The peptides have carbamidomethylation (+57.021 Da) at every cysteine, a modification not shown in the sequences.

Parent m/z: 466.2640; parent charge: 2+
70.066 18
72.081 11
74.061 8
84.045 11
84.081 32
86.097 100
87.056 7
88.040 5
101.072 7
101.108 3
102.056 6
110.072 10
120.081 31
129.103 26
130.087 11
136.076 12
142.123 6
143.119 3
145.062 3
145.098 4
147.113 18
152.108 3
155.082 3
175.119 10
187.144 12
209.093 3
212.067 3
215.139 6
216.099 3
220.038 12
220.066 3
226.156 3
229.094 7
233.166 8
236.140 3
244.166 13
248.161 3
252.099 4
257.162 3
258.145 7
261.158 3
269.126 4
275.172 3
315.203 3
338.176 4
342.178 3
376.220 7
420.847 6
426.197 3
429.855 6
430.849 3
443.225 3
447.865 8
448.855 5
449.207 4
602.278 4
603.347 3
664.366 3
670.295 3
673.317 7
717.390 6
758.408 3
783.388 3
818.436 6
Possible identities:
- LTNNLTQK (99%)
Calculated mass: 930.5134 Da | Precursor error: +0.0 ppm | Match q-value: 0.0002 | Protein: Uncharacterized protein (PF3D7_1221900, Q8I5J4) | Residues: 792-799 | Observed mass: 930.513 Da
Annotation:
74.06	imm T
84.05	imm Q-NH3
84.08	imm K-NH3
86.10	imm L/I
87.06	imm N
101.07	imm Q
101.11	imm K
129.10	y1-H2O
130.09	y1-NH3
147.11	y1
187.14	a2
215.14	b2
257.16	y2-H2O
258.15	y2-NH3
275.17	y2
342.18	NNL internal
376.22	y3
426.20	b4-NH3
443.23	b4
603.35	y5
717.39	y6
818.44	y7

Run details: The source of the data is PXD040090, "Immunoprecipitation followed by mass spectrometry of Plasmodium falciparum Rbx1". The sample was sourced from Plasmodium falciparum 3D7. Parasite lysates (NP-40) immunoprecipitated with Myc-Trap beads; eluates stacked on SDS-PAGE, in-gel trypsin digestion; LC-MS/MS on Q Exactive HF with HCD fragmentation. Sample details: genotype: episomal PfRbx1-myc expression; treatment: Myc-Trap immunoprecipitation; extract: anti-Myc immunoprecipitate eluate. The digest was prepared with trypsin. Instrument = Q Exactive HF; fragmentation = HCD.